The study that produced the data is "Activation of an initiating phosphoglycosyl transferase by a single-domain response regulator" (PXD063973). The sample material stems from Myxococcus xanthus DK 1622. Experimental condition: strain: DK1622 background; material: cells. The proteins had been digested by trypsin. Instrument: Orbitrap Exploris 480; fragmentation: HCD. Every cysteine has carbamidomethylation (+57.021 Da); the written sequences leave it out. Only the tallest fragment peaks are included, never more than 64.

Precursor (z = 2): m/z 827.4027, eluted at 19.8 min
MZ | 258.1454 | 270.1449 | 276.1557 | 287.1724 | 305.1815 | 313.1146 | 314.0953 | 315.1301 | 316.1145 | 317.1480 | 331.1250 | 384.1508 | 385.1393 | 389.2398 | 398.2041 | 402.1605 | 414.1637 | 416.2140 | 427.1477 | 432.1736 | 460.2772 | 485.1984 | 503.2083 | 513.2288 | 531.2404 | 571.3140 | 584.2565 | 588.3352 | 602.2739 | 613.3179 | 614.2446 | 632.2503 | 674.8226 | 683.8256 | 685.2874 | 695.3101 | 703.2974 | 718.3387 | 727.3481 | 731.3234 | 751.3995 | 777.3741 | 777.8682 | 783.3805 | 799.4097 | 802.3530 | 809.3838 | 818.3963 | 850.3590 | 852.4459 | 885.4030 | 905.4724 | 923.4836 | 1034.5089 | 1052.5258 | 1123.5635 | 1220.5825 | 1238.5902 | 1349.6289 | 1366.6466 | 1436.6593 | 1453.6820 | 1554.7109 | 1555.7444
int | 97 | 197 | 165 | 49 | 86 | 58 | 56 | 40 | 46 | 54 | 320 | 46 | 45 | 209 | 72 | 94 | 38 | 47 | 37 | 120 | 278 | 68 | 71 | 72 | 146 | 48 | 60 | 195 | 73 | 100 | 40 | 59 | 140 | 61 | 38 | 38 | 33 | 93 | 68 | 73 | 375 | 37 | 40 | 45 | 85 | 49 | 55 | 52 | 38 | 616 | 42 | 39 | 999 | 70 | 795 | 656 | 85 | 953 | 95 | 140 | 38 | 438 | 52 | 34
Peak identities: 923.48 is y8, 1238.59 is y11, 1052.53 is y9, 1123.56 is y10, 852.45 is y7, 1453.68 is y13, 751.40 is y6, 331.13 is int SQD, 460.28 is y4, 389.24 is y3, 270.14 is b3-H2O, 588.34 is y5, 276.16 is y2, 531.24 is b5, 1366.65 is y12, 674.82 is y12-H2O++, 432.17 is int TSQD, 258.15 is y2-H2O, 1349.63 is y12-NH3, 402.16 is int SQDA, 718.34 is y13-H2O++, 1220.58 is y11-H2O, 602.27 is b6, 731.32 is b7, 513.23 is b5-H2O, 398.20 is b4-H2O, 1034.51 is y9-H2O, 727.35 is y13++, 683.83 is y12++, 313.11 is int SQD-H2O, 317.15 is int TSQ, 818.40 is precursor-H2O++, 802.35 is b8, 571.31 is y5-NH3, 416.21 is b4, 316.11 is int DAE, 885.40 is b9-H2O, 777.87 is y14++, 315.13 is int QDA, 905.47 is y8-H2O, 1436.66 is y13-NH3
Top hit: VTSQDAEATYQALEK
How sure: 0.99
Theoretical neutral mass: 1652.7893 Da | Precursor error: +0.9 ppm | Share of listed intensity explained: 87% | Bond coverage: 13 of 14 | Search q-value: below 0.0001 | Source protein: Chaperone protein ClpB (clpB, Q1D277) | Position in protein: 148-162 | Precursor neutral mass: 1652.791 Da | Stretches of unproven order: E14-K15